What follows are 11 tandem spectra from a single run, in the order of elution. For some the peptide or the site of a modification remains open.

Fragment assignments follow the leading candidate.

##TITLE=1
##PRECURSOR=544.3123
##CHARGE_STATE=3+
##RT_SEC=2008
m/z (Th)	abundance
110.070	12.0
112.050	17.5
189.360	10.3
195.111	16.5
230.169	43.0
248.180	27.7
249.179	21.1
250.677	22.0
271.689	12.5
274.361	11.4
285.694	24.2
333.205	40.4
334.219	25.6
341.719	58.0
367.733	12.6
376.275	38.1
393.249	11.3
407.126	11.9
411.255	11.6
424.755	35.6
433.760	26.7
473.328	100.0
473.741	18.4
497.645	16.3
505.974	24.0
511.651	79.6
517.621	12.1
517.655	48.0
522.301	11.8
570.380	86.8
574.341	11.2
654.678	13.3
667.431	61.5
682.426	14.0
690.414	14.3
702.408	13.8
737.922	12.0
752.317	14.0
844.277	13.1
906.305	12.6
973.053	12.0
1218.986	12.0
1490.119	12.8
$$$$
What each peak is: y1 +K[+229.1629] 376.28 | y2 +P 473.33 | y3 +P 570.38 | y3²⁺ 285.69 | y4 +P 667.43 | y4²⁺ 334.22 | b2²⁺ +[+229.1629]-RR 271.69 | y9-H3PO4²⁺ 574.34 | b4-H3PO4 682.43 | b4-H3PO4²⁺ 341.72 | b6-H3PO4²⁺ 433.76 | b6-H2O²⁺ 473.74 | precursor-H3PO4³⁺ 511.65 | internal PP 195.11 | whole tag 230.17
Sequences that fit:
  [+229.1629]-RRAS[+79.9663]PSPPPK[+229.1629] (very high, 98%)
Molecular formula: C63[13C]8H122N19[15N]2O20P; Share of listed intensity explained: 56%; From protein: Serine/arginine repetitive matrix protein 1 (SRRM1, Q8IYB3); Protein's organism: Homo sapiens; Neutral mass: 1629.915 Da; Order taken from the database: R1-R2, A3-S6

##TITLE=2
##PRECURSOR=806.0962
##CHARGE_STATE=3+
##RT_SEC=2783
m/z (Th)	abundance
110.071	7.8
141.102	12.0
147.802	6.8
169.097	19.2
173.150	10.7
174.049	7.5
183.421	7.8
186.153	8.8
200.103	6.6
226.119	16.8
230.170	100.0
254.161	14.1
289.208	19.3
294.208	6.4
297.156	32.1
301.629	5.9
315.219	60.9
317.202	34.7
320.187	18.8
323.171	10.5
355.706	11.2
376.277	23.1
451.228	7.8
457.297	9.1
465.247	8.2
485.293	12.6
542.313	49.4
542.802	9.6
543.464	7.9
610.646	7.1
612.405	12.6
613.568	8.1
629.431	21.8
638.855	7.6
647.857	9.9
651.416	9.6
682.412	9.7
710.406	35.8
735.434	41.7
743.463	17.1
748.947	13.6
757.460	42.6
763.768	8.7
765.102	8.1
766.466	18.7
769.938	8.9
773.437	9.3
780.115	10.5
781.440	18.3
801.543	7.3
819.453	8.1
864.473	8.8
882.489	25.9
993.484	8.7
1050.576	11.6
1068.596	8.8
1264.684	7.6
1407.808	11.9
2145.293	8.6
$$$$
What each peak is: y1 +K[+229.1629] 376.28 | y3 +PR 629.43 | y3²⁺ 315.22 | b1 +[+229.1629]-S 317.20 | b3 +PA 485.29 | b4 +G 542.31 | b6 +PA 710.41 | b7 +A 781.44 | b8 +T 882.49 | b10 +PA 1050.58 | y3-NH3 612.41 | b8-H2O 864.47 | a1 289.21 | a3 457.30 | a6 682.41 | precursor-H3PO4³⁺ 773.44 | internal PAG 226.12 | internal PAQ 297.16 | internal PAGP 323.17 | internal PAGPAA 465.25 | whole tag 230.17
Sequences that fit:
  [+229.1629]-SPAGPAATPAQAQAAST[+79.9663]PRK[+229.1629] (high, 85%)
  [+229.1629]-SPAGPAATPAQAQAAS[+79.9663]TPRK[+229.1629] (very low, 5%)
Molecular formula: C95[13C]8H173N28[15N]2O34P; Share of listed intensity explained: 55%; From protein: Treacle protein (TCOF1, Q13428); Protein's organism: Homo sapiens; Neutral mass: 2415.267 Da; Order taken from the database: P2-A3, P5-A6, P9-A10, Q11-T17, P18-R19

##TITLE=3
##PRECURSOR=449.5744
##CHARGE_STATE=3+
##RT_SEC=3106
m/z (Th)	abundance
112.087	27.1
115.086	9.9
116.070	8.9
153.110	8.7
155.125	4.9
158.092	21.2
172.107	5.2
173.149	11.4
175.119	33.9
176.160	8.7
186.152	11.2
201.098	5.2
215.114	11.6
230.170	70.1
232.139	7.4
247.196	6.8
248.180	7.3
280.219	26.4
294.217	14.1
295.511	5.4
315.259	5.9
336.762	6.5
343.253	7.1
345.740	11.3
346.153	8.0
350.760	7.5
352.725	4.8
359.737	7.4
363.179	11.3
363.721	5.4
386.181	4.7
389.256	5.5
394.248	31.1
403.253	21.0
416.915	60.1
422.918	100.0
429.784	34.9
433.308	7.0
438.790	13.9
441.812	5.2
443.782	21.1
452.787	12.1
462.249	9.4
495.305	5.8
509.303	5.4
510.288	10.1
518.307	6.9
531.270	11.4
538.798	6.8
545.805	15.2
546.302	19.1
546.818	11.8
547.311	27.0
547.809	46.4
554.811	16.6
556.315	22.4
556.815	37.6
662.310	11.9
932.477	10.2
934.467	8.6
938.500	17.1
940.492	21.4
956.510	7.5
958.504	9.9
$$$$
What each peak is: y1 +R 175.12 | y2 +G 232.14 | y3 +M 363.18 | y4 +V 462.25 | b1²⁺ +[+229.1629]-K[+229.1629] 294.22 | b2²⁺ +M 359.74 | y1-NH3 158.09 | y2-NH3 215.11 | y3-NH3 346.15 | y5-H3PO4 531.27 | y6-H3PO4 662.31 | b3-H3PO4²⁺ 394.25 | b4-H3PO4²⁺ 443.78 | b5-H3PO4²⁺ 509.30 | precursor-H3PO4³⁺ 416.92 | imm. R-NH3 112.09 | whole tag 230.17
Sequences that fit:
  [+229.1629]-K[+229.1629]MS[+79.9663]VMGR (very high, 99%)
Molecular formula: C48[13C]8H102N13[15N]2O16PS2; Share of listed intensity explained: 35%; From protein: Pogo transposable element with ZNF domain (POGZ, Q7Z3K3); Protein's organism: Homo sapiens; Neutral mass: 1345.701 Da; Order taken from the database: none

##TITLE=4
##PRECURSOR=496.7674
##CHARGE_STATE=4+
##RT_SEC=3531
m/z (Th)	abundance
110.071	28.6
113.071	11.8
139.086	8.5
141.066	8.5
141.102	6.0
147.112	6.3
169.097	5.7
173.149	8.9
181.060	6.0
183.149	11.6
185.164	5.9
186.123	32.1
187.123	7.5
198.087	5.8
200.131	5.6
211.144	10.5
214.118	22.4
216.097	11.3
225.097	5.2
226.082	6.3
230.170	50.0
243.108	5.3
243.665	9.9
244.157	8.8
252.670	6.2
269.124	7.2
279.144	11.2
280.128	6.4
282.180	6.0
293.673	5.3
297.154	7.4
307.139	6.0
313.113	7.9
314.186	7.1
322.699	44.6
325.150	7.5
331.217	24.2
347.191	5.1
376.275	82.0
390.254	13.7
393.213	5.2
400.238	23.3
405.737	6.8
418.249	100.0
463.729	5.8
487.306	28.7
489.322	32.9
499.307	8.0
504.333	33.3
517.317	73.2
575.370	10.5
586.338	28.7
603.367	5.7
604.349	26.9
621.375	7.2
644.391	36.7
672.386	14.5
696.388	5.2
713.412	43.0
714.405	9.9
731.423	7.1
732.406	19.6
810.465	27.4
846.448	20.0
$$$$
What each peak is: y1 +K[+229.1629] 376.28 | y2 +Q 504.33 | y2²⁺ 252.67 | y3 +A 575.37 | y6²⁺ +PSS[+79.9663] 463.73 | b1 +[+229.1629]-T 331.22 | b2 +S 418.25 | b3 +V 517.32 | b4 +S 604.35 | b5 +Q 732.41 | b6 +N 846.45 | y2-NH3 487.31 | y2-NH3²⁺ 244.16 | y4-H3PO4 644.39 | y4-H3PO4²⁺ 322.70 | y5-H3PO4 731.42 | b2-H2O 400.24 | b3-H2O 499.31 | b4-H2O 586.34 | a2 390.25 | a3 489.32 | internal IP-CO 183.15 | internal NV-CO 186.12 | internal SQ-H2O 198.09 | internal IP 211.14 | internal NV 214.12 | internal SQ 216.10 | internal QN 243.11 | whole tag 230.17
Sequences that fit:
  [+229.1629]-TSVSQNVIPSS[+79.9663]AQK[+229.1629] (high, 90%)
  [+229.1629]-TSVSQNVIPS[+79.9663]SAQK[+229.1629] (very low, 5%)
Molecular formula: C76[13C]8H145N20[15N]2O30P; Share of listed intensity explained: 70%; From protein: Centromere protein C (CENPC, Q03188); Protein's organism: Homo sapiens; Neutral mass: 1983.040 Da; Order taken from the database: V7-I8, P9-S11

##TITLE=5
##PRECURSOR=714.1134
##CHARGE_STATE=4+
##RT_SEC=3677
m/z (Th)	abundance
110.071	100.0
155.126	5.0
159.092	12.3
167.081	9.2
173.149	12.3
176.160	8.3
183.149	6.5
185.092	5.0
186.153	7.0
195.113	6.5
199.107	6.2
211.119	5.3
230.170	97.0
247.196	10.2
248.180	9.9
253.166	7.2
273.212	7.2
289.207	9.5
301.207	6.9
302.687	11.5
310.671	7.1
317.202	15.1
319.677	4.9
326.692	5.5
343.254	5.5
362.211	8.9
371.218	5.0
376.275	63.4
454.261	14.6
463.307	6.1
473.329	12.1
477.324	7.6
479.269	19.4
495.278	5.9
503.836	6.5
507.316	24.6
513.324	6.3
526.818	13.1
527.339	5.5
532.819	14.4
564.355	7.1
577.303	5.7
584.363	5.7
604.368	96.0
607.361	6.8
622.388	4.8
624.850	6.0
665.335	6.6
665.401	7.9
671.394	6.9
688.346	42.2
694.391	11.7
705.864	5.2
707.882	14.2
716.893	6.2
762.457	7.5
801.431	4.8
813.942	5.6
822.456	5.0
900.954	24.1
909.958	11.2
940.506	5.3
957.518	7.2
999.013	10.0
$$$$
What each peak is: y1 +K[+229.1629] 376.28 | y2 +M 507.32 | y3 +P 604.37 | y3²⁺ 302.69 | y4²⁺ +H 371.22 | b1 +[+229.1629]-A 301.21 | b5 688.35 | b6 +L 801.43 | b7²⁺ +R 479.27 | b10²⁺ +PPP 624.85 | y11-H3PO4²⁺ 705.86 | b7-NH3 940.51 | b12-H3PO4²⁺ 707.88 | b16-H3PO4²⁺ 900.95 | a1 273.21 | internal PS-H2O 167.08 | internal PS 185.09 | internal PP 195.11 | imm. H 110.07 | whole tag 230.17
Sequences that fit:
  [+229.1629]-ATGNDLRPPPPS[+79.9663]PSSDLTHPMK[+229.1629] (moderate, 65%)
  [+229.1629]-ATGNDLRPPPPSPSS[+79.9663]DLTHPMK[+229.1629] (very low, 15%)
  [+229.1629]-ATGNDLRPPPPSPS[+79.9663]SDLTHPMK[+229.1629] (very low, 10%)
From protein: Ubiquitin carboxyl-terminal hydrolase 36 (USP36, Q9P275); Protein's organism: Homo sapiens; Neutral mass: 2852.424 Da

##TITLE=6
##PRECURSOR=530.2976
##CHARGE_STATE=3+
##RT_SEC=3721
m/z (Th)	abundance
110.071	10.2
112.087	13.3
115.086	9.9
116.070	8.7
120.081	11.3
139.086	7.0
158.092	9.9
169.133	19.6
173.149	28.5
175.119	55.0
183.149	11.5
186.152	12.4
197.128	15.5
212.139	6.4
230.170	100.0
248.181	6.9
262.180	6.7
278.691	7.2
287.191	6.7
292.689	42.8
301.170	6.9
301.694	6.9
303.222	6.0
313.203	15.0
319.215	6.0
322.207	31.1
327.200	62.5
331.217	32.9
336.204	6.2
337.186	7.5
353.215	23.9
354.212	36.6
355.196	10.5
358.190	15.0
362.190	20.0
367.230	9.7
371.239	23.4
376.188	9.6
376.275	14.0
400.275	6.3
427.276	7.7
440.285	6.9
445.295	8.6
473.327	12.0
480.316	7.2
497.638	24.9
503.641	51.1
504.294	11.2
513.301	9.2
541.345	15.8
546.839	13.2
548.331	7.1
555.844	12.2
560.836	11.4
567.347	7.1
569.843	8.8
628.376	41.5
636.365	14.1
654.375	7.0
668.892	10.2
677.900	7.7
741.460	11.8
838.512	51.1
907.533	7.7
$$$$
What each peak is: y1 +R 175.12 | y3 +PV 371.24 | y5 +GI 541.35 | y6 +S 628.38 | y7 +L 741.46 | y8 +P 838.51 | b1 +[+229.1629]-T 331.22 | b3²⁺ +PR 292.69 | b4²⁺ +S[+79.9663] 376.19 | y1-NH3 158.09 | y3-NH3 354.21 | y9-H3PO4 907.53 | b3-NH3 567.35 | b4-H3PO4²⁺ 327.20 | b8-H3PO4²⁺ 504.29 | b9-H3PO4²⁺ 560.84 | a1 303.22 | a2 400.28 | precursor-H3PO4³⁺ 497.64 | internal PV-CO 169.13 | internal PV 197.13 | internal PLSG 355.20 | internal GIPV 367.23 | imm. R-NH3 112.09 | whole tag 230.17
Sequences that fit:
  [+229.1629]-TPRS[+79.9663]PLSGIPVR (very high, 99%)
Molecular formula: C64[13C]4H119N19[15N]O21P; Share of listed intensity explained: 58%; From protein: Cytospin-B (SPECC1, Q5M775); Protein's organism: Homo sapiens; Neutral mass: 1587.871 Da; Order taken from the database: P2-R3, G8-I9, P10-V11

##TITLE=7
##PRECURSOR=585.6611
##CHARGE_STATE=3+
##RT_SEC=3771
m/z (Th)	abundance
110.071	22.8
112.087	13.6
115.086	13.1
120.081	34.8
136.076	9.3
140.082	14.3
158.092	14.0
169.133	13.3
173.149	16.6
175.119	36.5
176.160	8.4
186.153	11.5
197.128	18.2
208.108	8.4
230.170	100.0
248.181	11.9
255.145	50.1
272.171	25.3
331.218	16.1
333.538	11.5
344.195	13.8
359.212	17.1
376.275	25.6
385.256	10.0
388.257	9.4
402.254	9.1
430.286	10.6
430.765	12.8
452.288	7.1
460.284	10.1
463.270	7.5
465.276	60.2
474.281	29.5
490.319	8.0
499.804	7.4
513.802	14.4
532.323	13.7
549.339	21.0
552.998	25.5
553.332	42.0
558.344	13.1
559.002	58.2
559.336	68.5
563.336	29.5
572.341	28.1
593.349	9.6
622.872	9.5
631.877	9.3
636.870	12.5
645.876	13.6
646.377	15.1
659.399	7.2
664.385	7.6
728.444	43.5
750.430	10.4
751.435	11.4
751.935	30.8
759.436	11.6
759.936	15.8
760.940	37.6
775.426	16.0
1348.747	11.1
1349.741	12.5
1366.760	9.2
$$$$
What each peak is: y1 +R 175.12 | y2 +P 272.17 | y3 +L 385.26 | y4 +F 532.32 | y6 +PV 728.44 | b1 +[+229.1629]-E 359.21 | b3²⁺ +SK[+229.1629] 402.25 | b4²⁺ +G 430.77 | y1-NH3 158.09 | y2-NH3 255.15 | b5-H3PO4²⁺ 465.28 | b6-H3PO4²⁺ 513.80 | b7-H3PO4²⁺ 563.34 | b8-H3PO4²⁺ 636.87 | a1 331.22 | precursor-H3PO4³⁺ 553.00 | internal PVF 344.20 | imm. R-NH3 112.09 | imm. F 120.08 | whole tag 230.17 | precursor-H3PO4³⁺ isotope 553.33
Sequences that fit:
  [+229.1629]-ESK[+229.1629]GS[+79.9663]PVFLPR (very high, 99%)
Molecular formula: C71[13C]8H130N17[15N]2O23P; Share of listed intensity explained: 46%; From protein: Cyclin-dependent kinase 12 (CDK12, Q9NYV4); Protein's organism: Homo sapiens; Neutral mass: 1753.961 Da; Order taken from the database: S2-K3, P6-V7

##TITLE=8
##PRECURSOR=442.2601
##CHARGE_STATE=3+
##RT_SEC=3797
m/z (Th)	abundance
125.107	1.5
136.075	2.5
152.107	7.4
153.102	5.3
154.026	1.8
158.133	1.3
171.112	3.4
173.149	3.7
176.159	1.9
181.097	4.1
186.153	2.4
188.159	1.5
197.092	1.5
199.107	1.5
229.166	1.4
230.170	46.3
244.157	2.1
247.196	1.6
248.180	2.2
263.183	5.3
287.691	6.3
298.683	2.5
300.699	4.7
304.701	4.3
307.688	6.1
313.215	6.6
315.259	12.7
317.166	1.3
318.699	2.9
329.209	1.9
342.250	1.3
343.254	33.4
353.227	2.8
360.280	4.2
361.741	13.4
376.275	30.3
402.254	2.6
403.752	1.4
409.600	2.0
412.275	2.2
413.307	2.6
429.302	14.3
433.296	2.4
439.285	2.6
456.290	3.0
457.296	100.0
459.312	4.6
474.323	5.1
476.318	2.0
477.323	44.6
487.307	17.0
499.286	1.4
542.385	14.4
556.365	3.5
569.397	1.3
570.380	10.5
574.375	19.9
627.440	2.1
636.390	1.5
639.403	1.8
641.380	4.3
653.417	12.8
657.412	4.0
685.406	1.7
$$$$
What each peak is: y1 +K[+229.1629] 376.28 | y2 +T 477.32 | y3 +P 574.38 | y3²⁺ 287.69 | b1 +[+229.1629]-L 343.25 | b2 +N 457.30 | b3 +I 570.38 | y2-H2O 459.31 | y3-H2O 556.37 | y4-H3PO4 657.41 | y4-H3PO4²⁺ 329.21 | b2-H2O 439.29 | b4-H3PO4 653.42 | a1 315.26 | a2 429.30 | a3 542.39 | precursor-H3PO4³⁺ 409.60 | internal PT-CO 171.11 | internal PT-H2O 181.10 | internal PT 199.11 | whole tag 230.17
Sequences that fit:
  [+229.1629]-LNIT[+79.9663]PTK[+229.1629] (very high, 99%)
Molecular formula: C51[13C]8H104N11[15N]2O18P; Share of listed intensity explained: 72%; From protein: Transcription elongation factor SPT6 (SUPT6H, Q7KZ85); Protein's organism: Homo sapiens; Neutral mass: 1323.758 Da; Order taken from the database: none

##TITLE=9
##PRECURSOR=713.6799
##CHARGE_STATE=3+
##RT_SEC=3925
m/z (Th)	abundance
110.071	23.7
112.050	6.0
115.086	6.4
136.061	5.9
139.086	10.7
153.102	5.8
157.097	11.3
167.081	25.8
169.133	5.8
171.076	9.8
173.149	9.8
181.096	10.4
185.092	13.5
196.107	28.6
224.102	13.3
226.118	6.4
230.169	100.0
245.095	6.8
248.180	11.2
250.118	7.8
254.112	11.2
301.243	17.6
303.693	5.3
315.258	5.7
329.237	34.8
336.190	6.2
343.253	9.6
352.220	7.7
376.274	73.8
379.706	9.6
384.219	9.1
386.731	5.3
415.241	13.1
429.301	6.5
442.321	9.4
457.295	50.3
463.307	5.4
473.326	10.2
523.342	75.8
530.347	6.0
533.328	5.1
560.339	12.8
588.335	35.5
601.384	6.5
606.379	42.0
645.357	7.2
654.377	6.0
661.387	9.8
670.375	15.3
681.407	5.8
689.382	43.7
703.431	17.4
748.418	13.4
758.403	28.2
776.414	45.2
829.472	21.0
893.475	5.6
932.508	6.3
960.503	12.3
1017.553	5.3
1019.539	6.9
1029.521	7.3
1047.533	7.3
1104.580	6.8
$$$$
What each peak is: y1 +K[+229.1629] 376.27 | y2 +F 523.34 | y3 +M[+15.9949] 670.38 | y4²⁺ +P 384.22 | b1 +[+229.1629]-V 329.24 | b2 +Q 457.30 | b3 +M 588.34 | b4 +T 689.38 | b5 +S 776.41 | b7 +PS 960.50 | b8 +S 1047.53 | y3-CH4SO 606.38 | y4-CH4SO 703.43 | y4-CH4SO²⁺ 352.22 | y6-H3PO4 893.48 | b5-H2O 758.40 | b8-H2O 1029.52 | a1 301.24 | a2 429.30 | a3 560.34 | a4 661.39 | a5 748.42 | a7 932.51 | a8 1019.54 | internal SP-CO 157.10 | internal SP-H2O 167.08 | internal SP 185.09 | internal PM[+15.9949] 245.10 | whole tag 230.17
Sequences that fit:
  [+229.1629]-VQMTSPSSTGS[+79.9663]PM[+15.9949]FK[+229.1629] (high, 95%)
Molecular formula: C83[13C]8H150N19[15N]2O31PS2; Share of listed intensity explained: 70%; From protein: Nuclear pore complex protein Nup153 (NUP153, P49790); Protein's organism: Homo sapiens; Neutral mass: 2138.018 Da; Order taken from the database: P6-S7, T9-S11

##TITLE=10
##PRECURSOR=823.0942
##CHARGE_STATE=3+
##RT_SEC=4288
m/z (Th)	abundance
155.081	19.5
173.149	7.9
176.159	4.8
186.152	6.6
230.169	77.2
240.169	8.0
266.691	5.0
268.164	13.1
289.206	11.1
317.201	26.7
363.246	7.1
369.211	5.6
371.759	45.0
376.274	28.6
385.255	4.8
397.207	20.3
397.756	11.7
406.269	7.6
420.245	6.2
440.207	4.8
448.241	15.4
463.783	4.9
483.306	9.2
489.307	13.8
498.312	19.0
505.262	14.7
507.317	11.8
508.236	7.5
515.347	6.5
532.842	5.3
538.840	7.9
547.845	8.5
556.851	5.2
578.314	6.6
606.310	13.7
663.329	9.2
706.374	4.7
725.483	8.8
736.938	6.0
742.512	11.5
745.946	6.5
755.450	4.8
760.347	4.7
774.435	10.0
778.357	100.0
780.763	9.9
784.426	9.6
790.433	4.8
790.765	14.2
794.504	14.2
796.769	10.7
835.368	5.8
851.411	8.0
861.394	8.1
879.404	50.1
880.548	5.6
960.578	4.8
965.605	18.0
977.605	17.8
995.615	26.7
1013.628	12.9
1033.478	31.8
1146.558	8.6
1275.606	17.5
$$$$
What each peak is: y1 +K[+229.1629] 376.27 | y2²⁺ +R 266.69 | y4 +PL 742.51 | y4²⁺ 371.76 | b1 +[+229.1629]-S 317.20 | b2 +M 448.24 | b3 +G 505.26 | b4 +T 606.31 | b5 +G 663.33 | b6 +D 778.36 | b7 +T 879.40 | b9 +PG 1033.48 | b10 +L 1146.56 | b11 +E 1275.61 | y2-NH3 515.35 | y4-NH3 725.48 | y4-NH3²⁺ 363.25 | y5-H3PO4²⁺ 406.27 | y7-H3PO4 995.62 | y7-H3PO4²⁺ 498.31 | y8-H3PO4²⁺ 547.85 | y12-H3PO4²⁺ 745.95 | b6-H2O 760.35 | b7-H2O 861.39 | a1 289.21 | a2 420.25 | a4 578.31 | a7 851.41 | precursor-H3PO4³⁺ 790.43 | internal PG 155.08 | internal PGL 268.16 | internal TPGL 369.21 | internal PGLE 397.21 | whole tag 230.17
Sequences that fit:
  [+229.1629]-SMGTGDTPGLEVPSS[+79.9663]PLRK[+229.1629] (high, 95%)
Molecular formula: C97[13C]8H178N25[15N]2O36PS; Share of listed intensity explained: 71%; From protein: Zinc finger C3HC-type protein 1 (ZC3HC1, Q86WB0); Protein's organism: Homo sapiens; Neutral mass: 2466.261 Da; Order taken from the database: P8-G9, V12-S15, P16-L17

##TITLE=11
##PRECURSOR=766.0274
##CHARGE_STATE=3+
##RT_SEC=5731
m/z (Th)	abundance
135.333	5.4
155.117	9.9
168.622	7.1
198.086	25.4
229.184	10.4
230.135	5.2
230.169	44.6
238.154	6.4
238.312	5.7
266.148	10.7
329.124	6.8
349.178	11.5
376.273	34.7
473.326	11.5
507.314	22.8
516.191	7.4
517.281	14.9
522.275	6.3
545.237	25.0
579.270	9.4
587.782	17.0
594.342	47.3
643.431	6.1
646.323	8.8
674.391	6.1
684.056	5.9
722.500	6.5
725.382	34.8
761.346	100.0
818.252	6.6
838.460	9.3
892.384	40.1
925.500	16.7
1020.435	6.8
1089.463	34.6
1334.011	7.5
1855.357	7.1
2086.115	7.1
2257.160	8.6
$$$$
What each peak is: y1 +K[+229.1629] 376.27 | y2 +M 507.31 | y3 +S 594.34 | y4 +M 725.38 | y5 +L 838.46 | y6 +S 925.50 | b3 +[+229.1629]-ATD 517.28 | b4 +E 646.32 | b5 +D 761.35 | b6 +M 892.38 | b7 +Q 1020.44 | b8-H3PO4 1089.46 | whole tag 230.17
Sequences that fit:
  [+229.1629]-ATDEDMQS[+79.9663]LASLMSMK[+229.1629] (very high, 99%)
Molecular formula: C86[13C]8H161N20[15N]2O35PS3; Share of listed intensity explained: 63%; From protein: EH domain-binding protein 1 (EHBP1, Q8NDI1); Protein's organism: Homo sapiens; Neutral mass: 2295.060 Da; Order taken from the database: A1-D3, S8-A10

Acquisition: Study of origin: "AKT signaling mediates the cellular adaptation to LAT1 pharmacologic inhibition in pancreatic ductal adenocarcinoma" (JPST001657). The biological material was derived from Homo sapiens. Digestion of the proteins employed trypsin. Acquired on Q Exactive.